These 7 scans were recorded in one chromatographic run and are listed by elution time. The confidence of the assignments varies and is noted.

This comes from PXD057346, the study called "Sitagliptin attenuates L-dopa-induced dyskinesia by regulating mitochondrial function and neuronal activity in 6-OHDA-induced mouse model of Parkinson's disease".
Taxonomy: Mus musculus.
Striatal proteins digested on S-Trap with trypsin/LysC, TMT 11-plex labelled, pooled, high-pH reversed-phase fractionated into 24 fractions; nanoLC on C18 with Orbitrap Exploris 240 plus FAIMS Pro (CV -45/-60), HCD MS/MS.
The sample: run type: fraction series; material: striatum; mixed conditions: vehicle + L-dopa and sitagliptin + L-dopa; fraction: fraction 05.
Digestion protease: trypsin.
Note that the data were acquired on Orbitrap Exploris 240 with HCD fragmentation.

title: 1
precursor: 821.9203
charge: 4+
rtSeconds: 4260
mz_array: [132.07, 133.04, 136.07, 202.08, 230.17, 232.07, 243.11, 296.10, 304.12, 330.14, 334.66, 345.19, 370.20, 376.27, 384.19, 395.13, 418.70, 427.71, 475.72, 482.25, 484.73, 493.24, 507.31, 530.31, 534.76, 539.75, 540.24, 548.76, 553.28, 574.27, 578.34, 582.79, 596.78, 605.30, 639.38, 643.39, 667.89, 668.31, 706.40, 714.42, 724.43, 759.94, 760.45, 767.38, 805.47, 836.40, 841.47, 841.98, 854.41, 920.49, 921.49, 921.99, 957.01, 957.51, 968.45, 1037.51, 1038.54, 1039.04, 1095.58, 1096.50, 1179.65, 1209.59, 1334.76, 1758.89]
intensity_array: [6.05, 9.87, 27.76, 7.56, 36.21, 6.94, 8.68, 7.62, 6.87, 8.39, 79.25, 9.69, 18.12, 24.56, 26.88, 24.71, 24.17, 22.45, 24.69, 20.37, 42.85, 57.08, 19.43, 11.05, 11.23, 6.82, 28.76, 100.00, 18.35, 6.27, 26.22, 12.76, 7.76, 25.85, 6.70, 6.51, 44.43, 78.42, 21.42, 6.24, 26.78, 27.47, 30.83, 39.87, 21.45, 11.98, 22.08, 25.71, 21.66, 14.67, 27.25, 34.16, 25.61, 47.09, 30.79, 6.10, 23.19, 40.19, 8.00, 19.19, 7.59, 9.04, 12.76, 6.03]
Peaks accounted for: y1 376.27, y2 507.31, y3 578.34, y4 706.40, y5 805.47, y6 920.49, y7²⁺ 639.38, y8 1334.76, y8²⁺ 667.89, y9²⁺ 724.43, y10²⁺ 759.94, y11²⁺ 841.47, y12²⁺ 921.49, y13²⁺ 957.01, y14²⁺ 1038.54, b1 345.19, b2 482.25, b3 553.28, b4 668.31, b4²⁺ 334.66, b5 767.38, b5²⁺ 384.19, b6 854.41, b6²⁺ 427.71, b7 968.45, b7²⁺ 484.73, b8 1096.50, b8²⁺ 548.76, b9 1209.59, b9²⁺ 605.30, b6-H2O 836.40, b6-H2O²⁺ 418.70, b7-H2O²⁺ 475.72, b8-H2O²⁺ 539.75, b8-NH3²⁺ 540.24, b9-NH3²⁺ 596.78, int SN 202.08, int AC[+57.0215] 232.07, int NQ 243.11, int SNQ 330.14, int YAC[+57.0215] 395.13, int GK[+229.1629]D 530.31, int IGK[+229.1629]D 643.39, C(cam) immonium 133.04, Y immonium 136.07, intact tag 230.17, y10²⁺ iso1 760.45, y11²⁺ iso1 841.98, y12²⁺ iso1 921.99, y13²⁺ iso1 957.51, y14²⁺ iso1 1039.04
Best hit: [+229.1629]-DHADVSNQLYAC[+57.0215]YAIGK[+229.1629]DVQAMK[+229.1629]
Confidence: very strong

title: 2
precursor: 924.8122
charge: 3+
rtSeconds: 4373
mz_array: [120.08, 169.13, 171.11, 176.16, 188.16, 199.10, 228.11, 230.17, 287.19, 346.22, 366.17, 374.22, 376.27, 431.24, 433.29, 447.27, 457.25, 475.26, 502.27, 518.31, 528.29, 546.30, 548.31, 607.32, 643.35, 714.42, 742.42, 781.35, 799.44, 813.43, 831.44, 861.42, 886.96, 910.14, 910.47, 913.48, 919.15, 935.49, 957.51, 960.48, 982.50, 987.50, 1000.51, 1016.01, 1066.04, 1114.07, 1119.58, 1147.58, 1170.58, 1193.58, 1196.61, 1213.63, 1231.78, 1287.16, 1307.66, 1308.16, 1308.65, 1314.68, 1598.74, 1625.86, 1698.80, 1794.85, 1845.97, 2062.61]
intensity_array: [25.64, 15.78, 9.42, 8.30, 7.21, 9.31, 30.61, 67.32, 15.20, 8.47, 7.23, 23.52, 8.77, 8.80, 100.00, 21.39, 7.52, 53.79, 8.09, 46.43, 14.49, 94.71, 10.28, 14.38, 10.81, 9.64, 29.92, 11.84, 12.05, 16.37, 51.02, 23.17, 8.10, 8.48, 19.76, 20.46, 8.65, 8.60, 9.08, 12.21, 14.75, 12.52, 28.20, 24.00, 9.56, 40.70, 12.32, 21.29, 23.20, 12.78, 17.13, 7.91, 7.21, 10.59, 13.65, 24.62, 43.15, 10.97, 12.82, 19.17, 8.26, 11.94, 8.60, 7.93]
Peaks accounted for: y1 376.27, y2 433.29, y3 548.31, y5 831.44, y6 960.48, y8 1213.63, y8²⁺ 607.32, y9 1314.68, y12 1625.86, y12²⁺ 813.43, y13²⁺ 886.96, y16²⁺ 987.50, y17²⁺ 1016.01, y19²⁺ 1114.07, b1 287.19, b2 374.22, b3 475.26, b4 546.30, b5 643.35, b6 742.42, b7 799.44, b9 913.48, b10 1000.51, b11 1147.58, b21²⁺ 1170.58, y8-NH3 1196.61, b3-H2O 457.25, b4-H2O 528.29, b10-H2O 982.50, a2 346.22, a3 447.27, a4 518.31, a6 714.42, a11 1119.58, int PT-CO 171.11, int PT 199.10, int PREPWD 781.35, F immonium 120.08, intact tag 230.17
Best hit: [+229.1629]-GSTAPVGGGSFPTITPREPWDGK[+229.1629]
Confidence: very strong

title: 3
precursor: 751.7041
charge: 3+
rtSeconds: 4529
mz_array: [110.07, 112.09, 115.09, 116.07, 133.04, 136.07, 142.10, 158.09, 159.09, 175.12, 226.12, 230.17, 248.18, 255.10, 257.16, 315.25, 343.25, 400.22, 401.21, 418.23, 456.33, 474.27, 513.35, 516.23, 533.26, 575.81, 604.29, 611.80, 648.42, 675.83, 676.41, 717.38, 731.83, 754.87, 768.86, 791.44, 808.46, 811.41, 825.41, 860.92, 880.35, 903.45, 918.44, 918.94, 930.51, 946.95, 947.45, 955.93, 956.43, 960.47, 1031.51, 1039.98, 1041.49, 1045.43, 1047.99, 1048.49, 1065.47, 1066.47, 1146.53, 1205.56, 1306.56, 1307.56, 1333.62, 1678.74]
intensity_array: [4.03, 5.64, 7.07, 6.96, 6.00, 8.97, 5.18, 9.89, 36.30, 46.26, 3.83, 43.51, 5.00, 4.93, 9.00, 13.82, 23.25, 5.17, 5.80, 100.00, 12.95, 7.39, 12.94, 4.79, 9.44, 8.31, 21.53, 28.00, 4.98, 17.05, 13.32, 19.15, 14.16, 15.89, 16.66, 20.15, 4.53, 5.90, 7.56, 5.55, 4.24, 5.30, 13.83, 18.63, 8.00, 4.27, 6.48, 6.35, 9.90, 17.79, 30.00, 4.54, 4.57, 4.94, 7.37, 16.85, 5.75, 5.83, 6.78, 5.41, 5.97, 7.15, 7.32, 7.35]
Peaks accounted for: y1 175.12, y4 418.23, y5 533.26, y6 604.29, y7 717.38, y8 903.45, y9 960.47, y10 1031.51, y11 1146.53, y12 1306.56, y13²⁺ 731.83, y17²⁺ 955.93, b1 343.25, b2 456.33, b3 513.35, b4 676.41, b5 791.44, b6²⁺ 474.27, b8²⁺ 611.80, b10²⁺ 675.83, b11²⁺ 768.86, b12²⁺ 825.41, b13²⁺ 860.92, b14²⁺ 918.44, b15²⁺ 946.95, y1-NH3 158.09, y2-NH3 257.16, y4-H2O 400.22, y4-NH3 401.21, y5-NH3 516.23, b6-NH3 930.51, b8-NH3 1205.56, b10-NH3 1333.62, a1 315.25, a4 648.42, R-NH3 immonium 112.09, C(cam) immonium 133.04, Y immonium 136.07, W immonium 159.09, intact tag 230.17, b14²⁺ iso1 918.94, b15²⁺ iso1 947.45, y17²⁺ iso1 956.43, y12 iso1 1307.56
Best hit: [+229.1629]-LLGYDRC[+57.0215]DAGWLADGSVR
Confidence: very strong

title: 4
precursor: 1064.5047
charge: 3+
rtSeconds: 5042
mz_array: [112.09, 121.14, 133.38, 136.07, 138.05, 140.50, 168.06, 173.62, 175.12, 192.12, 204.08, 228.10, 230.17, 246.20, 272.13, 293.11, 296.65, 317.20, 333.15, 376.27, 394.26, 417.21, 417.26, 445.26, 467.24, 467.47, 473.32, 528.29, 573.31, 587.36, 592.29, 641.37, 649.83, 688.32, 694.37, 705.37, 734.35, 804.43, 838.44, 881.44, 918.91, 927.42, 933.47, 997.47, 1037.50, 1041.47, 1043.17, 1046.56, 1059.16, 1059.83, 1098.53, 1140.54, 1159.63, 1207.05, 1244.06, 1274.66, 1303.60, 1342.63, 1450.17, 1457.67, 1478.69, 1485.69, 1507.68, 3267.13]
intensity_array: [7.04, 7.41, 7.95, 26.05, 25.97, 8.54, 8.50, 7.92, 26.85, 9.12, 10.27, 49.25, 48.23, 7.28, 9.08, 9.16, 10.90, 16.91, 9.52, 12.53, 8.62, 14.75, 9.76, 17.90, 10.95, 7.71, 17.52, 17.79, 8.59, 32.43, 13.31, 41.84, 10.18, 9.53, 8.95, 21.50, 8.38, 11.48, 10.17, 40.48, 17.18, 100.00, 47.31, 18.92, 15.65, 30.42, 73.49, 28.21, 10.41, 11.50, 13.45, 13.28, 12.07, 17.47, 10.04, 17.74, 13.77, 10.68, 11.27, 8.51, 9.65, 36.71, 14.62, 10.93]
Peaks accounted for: y1 175.12, y3 417.21, y4 573.31, y11²⁺ 734.35, y15²⁺ 927.42, y20²⁺ 1244.06, b1 317.20, b2 445.26, b3 592.29, b4 705.37, b6 997.47, y2-NH3 272.13, y7-NH3 881.44, y8-NH3 1041.47, y9-NH3 1140.54, y10-NH3 1303.60, y12-NH3 1507.68, y15-NH3²⁺ 918.91, b3-CH4SO 528.29, b4-CH4SO 641.37, b5-CH4SO 804.43, b6-CH4SO 933.47, b7-CH4SO 1046.56, b8-CH4SO 1159.63, b9-CH4SO 1274.66, a2 417.26, prec-CH4SO³⁺ 1043.17, int QGF 333.15, R-NH3 immonium 112.09, Y immonium 136.07, intact tag 230.17
Best hit: [+229.1629]-SQM[+15.9949]IYEIIDNSQGFYVC[+57.0215]PVERQNR
Confidence: strong

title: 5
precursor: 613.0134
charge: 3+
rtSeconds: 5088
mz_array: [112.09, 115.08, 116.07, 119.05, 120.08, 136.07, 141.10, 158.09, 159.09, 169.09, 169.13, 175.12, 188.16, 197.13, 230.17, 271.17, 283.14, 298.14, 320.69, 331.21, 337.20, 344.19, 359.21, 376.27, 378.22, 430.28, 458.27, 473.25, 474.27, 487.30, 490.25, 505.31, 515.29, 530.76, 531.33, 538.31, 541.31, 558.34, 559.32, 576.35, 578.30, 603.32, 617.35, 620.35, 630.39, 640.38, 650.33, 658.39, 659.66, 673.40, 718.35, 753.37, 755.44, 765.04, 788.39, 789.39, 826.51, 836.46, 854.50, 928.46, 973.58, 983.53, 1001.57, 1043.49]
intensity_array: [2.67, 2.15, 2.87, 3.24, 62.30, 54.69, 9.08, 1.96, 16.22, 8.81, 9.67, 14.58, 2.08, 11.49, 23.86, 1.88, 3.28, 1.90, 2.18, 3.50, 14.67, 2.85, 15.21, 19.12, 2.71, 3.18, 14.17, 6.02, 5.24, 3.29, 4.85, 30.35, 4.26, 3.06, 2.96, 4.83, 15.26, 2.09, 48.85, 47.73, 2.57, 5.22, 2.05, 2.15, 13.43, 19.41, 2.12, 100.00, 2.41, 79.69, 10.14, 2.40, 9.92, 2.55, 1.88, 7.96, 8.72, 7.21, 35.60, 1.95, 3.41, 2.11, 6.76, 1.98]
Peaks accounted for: y1 376.27, y2 505.31, y3 576.35, y4 673.40, y4²⁺ 337.20, y5 836.46, y6 983.53, b1 359.21, b2 458.27, b3 559.32, b4 658.39, b5 755.44, b6 854.50, b7 1001.57, y2-H2O 487.30, y3-H2O 558.34, b3-H2O 541.31, b4-H2O 640.38, a1 331.21, a2 430.28, a3 531.33, a4 630.39, a6 826.51, a7 973.58, int PA-CO 141.10, int PA 169.09, int VP-CO 169.13, int VP 197.13, int PAE 298.14, int PVF 344.19, F immonium 120.08, Y immonium 136.07, intact tag 230.17
Best hit: [+229.1629]-EVTVPVFYPAEK[+229.1629]
Confidence: very strong
Probably co-isolated: [+229.1629]-EMIDK[+229.1629]WEDRWEWLR/4 at m/z 613.31, with y1 175.12, y3 474.27, b2 490.25, y4 603.32, b4 718.35, y5 789.39

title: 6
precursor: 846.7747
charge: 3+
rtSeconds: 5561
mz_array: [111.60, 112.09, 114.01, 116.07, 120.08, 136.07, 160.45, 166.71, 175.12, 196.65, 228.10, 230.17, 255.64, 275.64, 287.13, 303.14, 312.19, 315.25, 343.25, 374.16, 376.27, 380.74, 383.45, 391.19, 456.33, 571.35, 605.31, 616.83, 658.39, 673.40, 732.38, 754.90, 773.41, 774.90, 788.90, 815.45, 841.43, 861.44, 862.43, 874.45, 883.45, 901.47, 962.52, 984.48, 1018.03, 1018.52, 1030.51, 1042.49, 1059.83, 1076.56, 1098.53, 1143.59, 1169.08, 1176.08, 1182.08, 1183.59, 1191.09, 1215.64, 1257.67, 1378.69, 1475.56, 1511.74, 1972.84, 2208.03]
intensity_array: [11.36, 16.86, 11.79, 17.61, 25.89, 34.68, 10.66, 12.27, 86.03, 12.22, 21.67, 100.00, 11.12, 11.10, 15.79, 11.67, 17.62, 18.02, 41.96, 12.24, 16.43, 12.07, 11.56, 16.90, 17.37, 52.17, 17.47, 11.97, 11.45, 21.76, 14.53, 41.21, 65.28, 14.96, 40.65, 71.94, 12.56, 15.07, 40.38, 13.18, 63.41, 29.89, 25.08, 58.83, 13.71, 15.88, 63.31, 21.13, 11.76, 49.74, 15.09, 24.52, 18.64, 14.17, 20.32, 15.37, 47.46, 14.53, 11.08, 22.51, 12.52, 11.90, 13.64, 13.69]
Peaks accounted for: y1 175.12, y3 391.19, y5 605.31, y7 815.45, y8 962.52, y9 1076.56, y10²⁺ 616.83, y12²⁺ 754.90, y14²⁺ 883.45, y16²⁺ 984.48, y18²⁺ 1098.53, b1 343.25, b2 456.33, b3 571.35, b4 658.39, b5 773.41, b6 901.47, b7 1030.51, b8 1143.59, b11²⁺ 788.90, b12²⁺ 862.43, y2-NH3 287.13, y3-NH3 374.16, y10-NH3 1215.64, y11-NH3 1378.69, y14-H2O²⁺ 874.45, a1 315.25, int PLT 312.19, R-NH3 immonium 112.09, F immonium 120.08, Y immonium 136.07, intact tag 230.17
Best hit: [+229.1629]-LLDSDQELYRNFPLTISER
Confidence: very strong

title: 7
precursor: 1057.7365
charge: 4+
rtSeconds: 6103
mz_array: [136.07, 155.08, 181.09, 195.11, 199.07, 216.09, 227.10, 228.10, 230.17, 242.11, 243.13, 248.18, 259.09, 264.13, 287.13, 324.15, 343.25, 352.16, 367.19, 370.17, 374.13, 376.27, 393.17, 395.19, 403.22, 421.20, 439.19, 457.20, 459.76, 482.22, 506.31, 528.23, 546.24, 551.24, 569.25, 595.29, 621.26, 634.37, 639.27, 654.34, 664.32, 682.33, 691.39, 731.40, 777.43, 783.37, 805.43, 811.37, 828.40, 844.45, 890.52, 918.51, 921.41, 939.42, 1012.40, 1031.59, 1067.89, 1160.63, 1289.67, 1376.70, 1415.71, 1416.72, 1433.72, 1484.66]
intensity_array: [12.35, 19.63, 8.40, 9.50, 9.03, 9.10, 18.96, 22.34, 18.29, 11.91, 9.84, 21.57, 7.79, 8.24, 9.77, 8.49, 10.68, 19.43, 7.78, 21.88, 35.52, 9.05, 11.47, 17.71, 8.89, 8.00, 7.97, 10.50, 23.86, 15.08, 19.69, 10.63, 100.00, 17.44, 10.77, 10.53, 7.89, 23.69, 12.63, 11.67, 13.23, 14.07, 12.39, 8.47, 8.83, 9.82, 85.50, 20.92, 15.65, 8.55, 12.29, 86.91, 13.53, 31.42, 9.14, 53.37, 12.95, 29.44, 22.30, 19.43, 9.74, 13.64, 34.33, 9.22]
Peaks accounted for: y6 546.24, y15 1484.66, b1 343.25, b2 506.31, b3 634.37, b4 691.39, b5 805.43, b6 918.51, b7 1031.59, b8 1160.63, b9 1289.67, b10 1376.70, b11 1433.72, y3-H2O 287.13, y6-H2O 528.23, b11-H2O 1415.71, a5 777.43, a6 890.52, int GP 155.08, int PP 195.11, int SQ 216.09, int PE 227.10, int SGP 242.11, int LE 243.13, int EE 259.09, int PPE 324.15, int TPPA 367.19, int QPGS 370.17, int M[+15.9949]PE 374.13, int PPAE 395.19, int PPPE 421.20, int PGSQS 457.20, int PPAES 482.22, int PPAESS 569.25, Y immonium 136.07, intact tag 230.17, b11-H2O iso1 1416.72
Best hit: [+229.1629]-LYQGNLLEESGPPPESM[+15.9949]PEMPTTPPAESSIEQPGSQSA
Confidence: weak
Alternative assignments: [+229.1629]-LYQGNLLEESGPPPESMPEM[+15.9949]PTTPPAESSIEQPGSQSA (weak)